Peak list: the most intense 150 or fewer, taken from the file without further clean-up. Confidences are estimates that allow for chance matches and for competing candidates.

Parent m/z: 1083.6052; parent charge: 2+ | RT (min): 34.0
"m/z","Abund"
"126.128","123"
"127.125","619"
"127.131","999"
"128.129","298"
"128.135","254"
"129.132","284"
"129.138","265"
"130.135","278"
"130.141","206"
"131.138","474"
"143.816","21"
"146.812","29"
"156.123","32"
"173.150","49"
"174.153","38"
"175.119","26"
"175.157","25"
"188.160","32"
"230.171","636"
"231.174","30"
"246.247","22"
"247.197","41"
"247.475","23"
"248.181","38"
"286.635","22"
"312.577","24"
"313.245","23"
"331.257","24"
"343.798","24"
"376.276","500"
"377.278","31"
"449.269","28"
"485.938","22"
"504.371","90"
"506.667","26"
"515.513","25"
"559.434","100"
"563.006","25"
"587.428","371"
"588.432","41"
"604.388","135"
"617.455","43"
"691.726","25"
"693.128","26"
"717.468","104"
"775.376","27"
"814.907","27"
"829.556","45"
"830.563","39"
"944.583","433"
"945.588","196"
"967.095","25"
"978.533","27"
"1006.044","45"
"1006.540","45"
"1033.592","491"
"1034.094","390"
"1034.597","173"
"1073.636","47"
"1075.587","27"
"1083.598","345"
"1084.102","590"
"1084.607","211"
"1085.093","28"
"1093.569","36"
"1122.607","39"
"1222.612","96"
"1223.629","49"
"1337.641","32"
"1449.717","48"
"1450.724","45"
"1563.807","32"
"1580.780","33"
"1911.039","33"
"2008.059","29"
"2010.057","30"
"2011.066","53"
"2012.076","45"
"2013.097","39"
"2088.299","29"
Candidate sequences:
1) (tmt)-K(tmt)LEDEC(cam)SELK(succ)K(tmt): probable
Formula: C85[13C]12H163N18[15N]3O31S | Precursor mass error: +4.6 ppm | Explained intensity: 76% | Bonds covered: 7 of 10 | Measured neutral mass: 2165.196 Da | Stretches of unproven order: L2-E3, C6-E8
Interpreted peaks:
126.128 → reporter ion
127.125 → reporter ion
127.131 → reporter ion
128.129 → reporter ion
128.135 → reporter ion
129.132 → reporter ion
129.138 → reporter ion
130.135 → reporter ion
130.141 → reporter ion
131.138 → reporter ion
230.171 → tag ion
231.174 → tag ion 13C
376.276 → y(1)
377.278 → y(1) 13C
559.434 → a(1)
587.428 → b(1)
588.432 → b(1) 13C
604.388 → y(2)
717.468 → y(3)
829.556 → b(3)
830.563 → b(3) 13C
944.583 → b(4)
945.588 → b(4) 13C
1073.636 → b(5)
1075.587 → y(6)-H2O
1083.598 → precursor 2+
1084.102 → precursor 2+ 13C
1084.607 → precursor 2+ 13C2
1093.569 → y(6)
1222.612 → y(7)
1337.641 → y(8)
1449.717 → b(8)
1450.724 → b(8) 13C

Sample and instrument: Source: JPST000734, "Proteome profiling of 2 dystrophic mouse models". The sample under study is from Mus musculus. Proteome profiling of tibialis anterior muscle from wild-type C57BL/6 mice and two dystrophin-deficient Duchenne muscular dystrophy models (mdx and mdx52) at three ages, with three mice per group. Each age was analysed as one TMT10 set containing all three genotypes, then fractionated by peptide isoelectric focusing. Sample details: strain: C57BL/6 background; material: tibialis anterior muscle; health: mixed: healthy and Duchenne muscular dystrophy models; time: 80 weeks of age; multiplexed genotypes: wild type, mdx, mdx52 (3 mice each); fraction: IEF fraction 38. Digested with trypsin. Instrument: Q Exactive, HCD.